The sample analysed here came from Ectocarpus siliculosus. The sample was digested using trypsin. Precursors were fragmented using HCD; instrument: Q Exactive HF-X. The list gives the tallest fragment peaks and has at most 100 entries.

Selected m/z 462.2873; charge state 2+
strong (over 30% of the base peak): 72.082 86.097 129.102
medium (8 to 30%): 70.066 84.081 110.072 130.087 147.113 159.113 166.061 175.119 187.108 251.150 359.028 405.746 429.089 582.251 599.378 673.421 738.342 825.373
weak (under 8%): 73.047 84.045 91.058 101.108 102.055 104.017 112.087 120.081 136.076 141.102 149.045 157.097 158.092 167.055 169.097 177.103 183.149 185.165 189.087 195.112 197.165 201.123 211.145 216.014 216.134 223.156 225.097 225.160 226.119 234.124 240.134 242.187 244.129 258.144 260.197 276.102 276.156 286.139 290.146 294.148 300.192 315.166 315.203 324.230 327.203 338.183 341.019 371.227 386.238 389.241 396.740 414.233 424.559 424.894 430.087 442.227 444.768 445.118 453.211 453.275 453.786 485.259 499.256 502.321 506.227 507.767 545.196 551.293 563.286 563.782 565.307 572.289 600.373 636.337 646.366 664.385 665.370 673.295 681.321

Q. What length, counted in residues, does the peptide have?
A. 9 residues in total.

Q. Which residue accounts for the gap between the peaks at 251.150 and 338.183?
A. The match is serine (S): gap 87.033, residue mass 87.032.

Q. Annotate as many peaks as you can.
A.
147.113,y1 +K
260.197,y2 +I
673.421,y7
405.746,y8^2 +H
251.150,b2 +LH
338.183,b3 +S
565.307,b6 +GVA
664.385,b7 +V
129.102,y1-H2O
130.087,y1-NH3
242.187,y2-H2O
396.740,y8-H2O^2
646.366,b7-H2O
223.156,a2
315.166,int SGVA
327.203,int GVAV
72.082,imm. V
84.081,imm. K-NH3
86.097,imm. L/I
101.108,imm. K
110.072,imm. H

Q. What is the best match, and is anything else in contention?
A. LHSGVAVIK
How sure: very high, 99%
Apparently also in the isolation window: VSGVEYDR/2 at m/z 462.72, with y1 175.119, b2 187.108, b3 244.129, y2 290.146, y3 453.211, y4 582.251, y5 681.321, y6 738.342, y7 825.373